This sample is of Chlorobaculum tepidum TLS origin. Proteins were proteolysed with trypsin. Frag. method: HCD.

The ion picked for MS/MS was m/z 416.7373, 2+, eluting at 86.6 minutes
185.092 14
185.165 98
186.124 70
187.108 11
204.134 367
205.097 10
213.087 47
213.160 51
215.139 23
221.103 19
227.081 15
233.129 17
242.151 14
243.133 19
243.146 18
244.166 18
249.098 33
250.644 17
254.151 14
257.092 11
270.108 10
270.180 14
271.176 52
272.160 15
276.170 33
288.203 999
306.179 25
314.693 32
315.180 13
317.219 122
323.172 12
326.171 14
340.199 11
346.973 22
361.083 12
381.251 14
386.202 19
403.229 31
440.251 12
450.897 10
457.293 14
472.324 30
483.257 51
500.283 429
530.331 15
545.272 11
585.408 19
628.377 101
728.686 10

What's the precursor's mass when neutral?
Result 831.460 Da; calc: (m/z − 1.00728) × 2.

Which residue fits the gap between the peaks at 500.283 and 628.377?
With a residue mass of 128.095, lysine (K) matches the gap of 128.094.

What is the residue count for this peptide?
A total of 7 residues.

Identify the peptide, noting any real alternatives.
GFKPDLR
Certainty: probable, 90%
Competing matches: none close

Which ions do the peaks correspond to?
288.203 (y_2); 500.283 (y_4); 628.377 (y_5); 271.176 (y_2-17); 483.257 (y_4-17); 213.087 (internal PD); 276.170 (internal FK); 314.693 (y_5^2+); 403.229 (y_3); 306.179 (y_5-17^2+); 386.202 (y_3-17); 250.644 (y_4^2+); 326.171 (internal PDL); 185.092 (internal PD-28); 315.180 (b_3-18); 545.272 (b_5); 205.097 (b_2)

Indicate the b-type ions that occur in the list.
b2 and b5.

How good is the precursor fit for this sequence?
We calculate m/z 416.7374, so the error is -0.3 ppm.

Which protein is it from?
Riboflavin biosynthesis protein RibBA (ribBA, Q8KC35), residues 330 to 336.